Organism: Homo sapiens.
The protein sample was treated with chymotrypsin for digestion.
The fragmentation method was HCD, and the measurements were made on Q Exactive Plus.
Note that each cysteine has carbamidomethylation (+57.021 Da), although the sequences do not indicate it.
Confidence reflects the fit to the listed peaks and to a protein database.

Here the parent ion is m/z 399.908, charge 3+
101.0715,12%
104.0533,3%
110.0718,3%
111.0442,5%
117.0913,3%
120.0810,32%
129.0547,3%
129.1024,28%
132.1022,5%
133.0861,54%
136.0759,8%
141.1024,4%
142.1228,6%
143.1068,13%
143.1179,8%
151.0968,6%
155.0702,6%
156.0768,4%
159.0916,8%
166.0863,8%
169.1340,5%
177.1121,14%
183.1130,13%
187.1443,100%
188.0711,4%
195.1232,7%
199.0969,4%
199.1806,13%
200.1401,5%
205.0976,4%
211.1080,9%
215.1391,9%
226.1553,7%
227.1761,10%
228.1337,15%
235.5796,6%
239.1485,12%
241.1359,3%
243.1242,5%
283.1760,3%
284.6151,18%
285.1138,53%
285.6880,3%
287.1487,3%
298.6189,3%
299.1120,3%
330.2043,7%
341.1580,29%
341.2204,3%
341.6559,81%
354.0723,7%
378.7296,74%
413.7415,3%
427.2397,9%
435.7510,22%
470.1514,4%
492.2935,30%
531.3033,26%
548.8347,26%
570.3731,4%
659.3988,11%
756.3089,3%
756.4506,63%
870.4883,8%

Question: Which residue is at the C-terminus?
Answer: Tryptophan (W)

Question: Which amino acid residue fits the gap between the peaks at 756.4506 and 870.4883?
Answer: Between the peaks lies a gap of 114.0377, matching asparagine (N), for which the residue mass is 114.0429.

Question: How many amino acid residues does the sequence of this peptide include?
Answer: The peptide has 10 residues.

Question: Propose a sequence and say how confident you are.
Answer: TLLNPKGRIW, probability 99%

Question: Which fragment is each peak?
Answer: immonium W at 159.09; a2 at 187.14; int(LL-CO) at 199.18; int(LN-CO) at 200.14; y1 at 205.10; b2 at 215.14; int(PK) at 226.16; int(LL) at 227.18; int(LN) at 228.13; int(PKG) at 283.18; y5++ at 330.20; int(LLN) at 341.22; y6++ at 378.73; y7-NH3++ at 427.24; y7++ at 435.75; y8++ at 492.29; y4 at 531.30; y9++ at 548.83; y5 at 659.40; y6 at 756.45; y7 at 870.49

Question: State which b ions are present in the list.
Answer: b2.

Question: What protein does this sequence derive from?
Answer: ATP-citrate synthase (ACLY, P53396), residues 267 to 276.

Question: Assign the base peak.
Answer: It is a2 at m/z 187.1443: the first 2 residues (TL), charge 1+, minus CO.